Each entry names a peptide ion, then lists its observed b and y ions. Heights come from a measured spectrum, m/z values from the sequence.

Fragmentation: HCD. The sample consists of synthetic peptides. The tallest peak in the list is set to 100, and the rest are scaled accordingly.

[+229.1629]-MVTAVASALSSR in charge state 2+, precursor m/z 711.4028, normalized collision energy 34
175.119 : 36 y1
262.151 : 7 y2
349.183 : 8 y3
361.211 : 100 b1
460.279 : 58 b2
462.267 : 5 y4
533.304 : 7 y5
561.327 : 26 b3
620.336 : 10 y6
632.364 : 33 b4
691.373 : 23 y7
731.432 : 30 b5
790.442 : 15 y8
802.469 : 16 b6
861.479 : 17 y9
889.501 : 10 b7
960.539 : 10 b8
962.527 : 42 y10
1061.595 : 37 y11
1073.623 : 8 b9
1160.655 : 4 b10
1247.687 : 4 b11

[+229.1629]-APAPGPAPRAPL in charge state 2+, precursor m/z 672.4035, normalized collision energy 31
229.155 : 11 y2
300.192 : 4 y3
301.207 : 100 b1
361.221 : 4 y7 2+
398.260 : 3 b2
438.259 : 18 y9 2+
469.297 : 26 b3
473.777 : 2 y10 2+
522.303 : 6 y11 2+
522.811 : 30 b9 2+
553.346 : 5 y5
558.330 : 14 b10 2+
606.856 : 3 b11 2+
623.371 : 5 b5
624.383 : 2 y6
721.436 : 3 y7
778.457 : 3 y8
791.461 : 14 b7
875.510 : 22 y9
946.547 : 3 y10
1043.600 : 70 y11
1044.615 : 41 b9
1115.652 : 5 b10

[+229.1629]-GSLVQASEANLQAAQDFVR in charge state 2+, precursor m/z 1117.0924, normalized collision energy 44
175.119 : 55 y1
274.187 : 8 y2
287.192 : 30 b1
374.224 : 100 b2
421.256 : 64 y3
487.308 : 93 b3
536.283 : 7 y4
586.376 : 59 b4
664.341 : 4 y5
714.435 : 48 b5
735.378 : 5 y6
785.472 : 20 b6
806.416 : 8 y7
872.504 : 12 b7
934.474 : 6 y8
1001.547 : 13 b8
1047.558 : 7 y9
1072.584 : 10 b9
1161.601 : 5 y10
1186.627 : 12 b10
1232.638 : 11 y11
1299.711 : 2 b11
1361.681 : 3 y12
1448.713 : 6 y13
1519.750 : 6 y14
1647.808 : 2 y15
1746.877 : 3 y16

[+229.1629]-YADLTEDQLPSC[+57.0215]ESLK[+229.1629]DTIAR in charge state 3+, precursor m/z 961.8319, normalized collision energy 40
175.119 : 28 y1
246.156 : 5 y2
359.240 : 5 y3
393.234 : 26 b1
460.288 : 52 y4
464.271 : 18 b2
523.332 : 2 y7 2+
566.848 : 6 y8 2+
575.315 : 8 y5
579.298 : 100 b3
692.382 : 42 b4
711.385 : 2 y10 2+
754.901 : 2 y11 2+
793.429 : 23 b5
803.427 : 16 y12 2+
859.969 : 2 y13 2+
922.472 : 14 b6
932.573 : 4 y6
1037.499 : 48 b7
1045.657 : 2 y7
1132.689 : 7 y8
1165.557 : 16 b8
1261.731 : 3 y9
1278.641 : 4 b9
1421.762 : 2 y10
1508.794 : 3 y11
1605.847 : 19 y12

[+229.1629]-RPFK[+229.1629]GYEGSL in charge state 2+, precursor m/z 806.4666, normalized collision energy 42
132.102 : 8 y1
219.134 : 9 y2
386.271 : 100 b1
483.324 : 3 b2
522.840 : 7 b5 2+
604.371 : 12 b6 2+
630.393 : 18 b3
668.893 : 29 b7 2+
697.403 : 11 b8 2+
740.919 : 13 b9 2+
982.541 : 11 y7
1129.609 : 5 y8
1226.662 : 36 y9

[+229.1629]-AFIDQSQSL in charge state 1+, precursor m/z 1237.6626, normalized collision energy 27
301.207 : 14 b1
434.225 : 1 y4
448.276 : 25 b2
561.360 : 38 b3
562.283 : 1 y5
676.387 : 100 b4
790.394 : 1 y7
804.445 : 41 b5
891.477 : 31 b6
937.463 : 4 y8
1019.536 : 38 b7
1106.568 : 29 b8

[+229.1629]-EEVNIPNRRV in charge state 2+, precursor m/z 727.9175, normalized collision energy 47
274.187 : 22 y2
359.213 : 48 b1
430.288 : 5 y3
434.759 : 2 y7 2+
488.255 : 81 b2
548.815 : 2 y9 2+
587.324 : 41 b3
591.327 : 4 b8 2+
641.384 : 6 y5
669.378 : 2 b9 2+
701.367 : 100 b4
754.468 : 2 y6
814.451 : 23 b5
868.511 : 3 y7
911.504 : 1 b6
967.580 : 3 y8

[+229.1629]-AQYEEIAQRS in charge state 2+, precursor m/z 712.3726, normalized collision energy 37
262.151 : 5 y2
301.207 : 24 b1
390.210 : 3 y3
429.266 : 26 b2
461.247 : 7 y4
574.331 : 22 y5
592.329 : 17 b3
659.851 : 14 b9 2+
721.372 : 37 b4
832.416 : 14 y7
850.414 : 100 b5
963.498 : 34 b6
995.479 : 20 y8
1034.536 : 23 b7
1123.538 : 21 y9
1162.594 : 8 b8

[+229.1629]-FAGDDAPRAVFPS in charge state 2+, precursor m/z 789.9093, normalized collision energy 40
203.103 : 88 y2
350.171 : 18 y3
377.239 : 68 b1
448.276 : 25 b2
505.297 : 10 b3
530.275 : 27 b8 2+
565.793 : 8 b9 2+
615.327 : 7 b10 2+
620.324 : 47 b4
676.378 : 4 y6
688.862 : 4 b11 2+
735.351 : 100 b5
773.430 : 20 y7
806.388 : 61 b6
844.468 : 92 y8
903.441 : 3 b7
959.495 : 26 y9
1074.521 : 2 y10
1131.543 : 8 y11
1202.580 : 12 y12
1229.648 : 1 b10

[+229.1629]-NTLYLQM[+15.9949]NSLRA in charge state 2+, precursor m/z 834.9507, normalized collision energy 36
246.156 : 7 y2
344.213 : 61 b1
359.240 : 10 y3
445.261 : 64 b2
446.272 : 14 y4
558.345 : 79 b3
560.315 : 22 y5
707.350 : 2 y6
721.408 : 100 b4
790.427 : 4 b11 2+
834.492 : 63 b5
948.493 : 4 y8
962.551 : 37 b6
1109.586 : 2 b7
1111.556 : 5 y9
1223.629 : 1 b8
1224.641 : 3 y10
1310.661 : 2 b9
1325.688 : 3 y11

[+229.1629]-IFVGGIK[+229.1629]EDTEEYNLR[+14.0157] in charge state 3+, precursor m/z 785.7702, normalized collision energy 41
189.135 : 88 y1
302.219 : 12 y2
343.254 : 100 b1
416.262 : 6 y3
490.323 : 67 b2
579.325 : 24 y4
587.392 : 11 b7 2+
589.391 : 21 b3
646.413 : 12 b4
651.913 : 6 b8 2+
703.434 : 22 b5
708.367 : 15 y5
709.426 : 23 b9 2+
759.950 : 5 b10 2+
770.396 : 5 y10 2+
816.518 : 10 b6
824.472 : 13 b11 2+
826.938 : 2 y11 2+
837.410 : 5 y6
855.449 : 3 y12 2+
883.960 : 11 y13 2+
888.993 : 15 b12 2+
933.494 : 7 y14 2+
938.458 : 33 y7
970.524 : 4 b13 2+
1007.028 : 10 y15 2+
1027.546 : 3 b14 2+
1053.485 : 10 y8
1182.527 : 8 y9
1766.912 : 3 y13

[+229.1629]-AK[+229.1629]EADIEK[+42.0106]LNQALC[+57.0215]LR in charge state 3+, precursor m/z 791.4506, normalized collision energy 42
175.119 : 29 y1
288.203 : 6 y2
301.207 : 7 b1
329.736 : 2 b2 2+
394.258 : 13 b3 2+
429.776 : 7 b4 2+
448.234 : 8 y3
487.290 : 100 b5 2+
543.832 : 13 b6 2+
561.318 : 9 y4
608.353 : 24 b7 2+
632.355 : 11 y5
658.465 : 4 b2
693.406 : 23 b8 2+
749.948 : 3 b9 2+
760.413 : 6 y6
787.508 : 4 b3
806.969 : 3 b10 2+
874.456 : 15 y7
973.572 : 16 b5
987.540 : 10 y8
1086.656 : 3 b6
1099.616 : 2 b15 2+
1157.646 : 6 y9
1215.698 : 5 b7
1286.688 : 2 y10
1399.773 : 4 y11

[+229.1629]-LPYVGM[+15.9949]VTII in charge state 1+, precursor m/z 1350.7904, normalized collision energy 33
343.254 : 100 b1
440.307 : 10 b2
603.370 : 51 b3
702.439 : 67 b4
759.460 : 32 b5
906.496 : 22 b6
1005.564 : 13 b7
1008.543 : 15 y9
1106.612 : 17 b8
1219.696 : 9 b9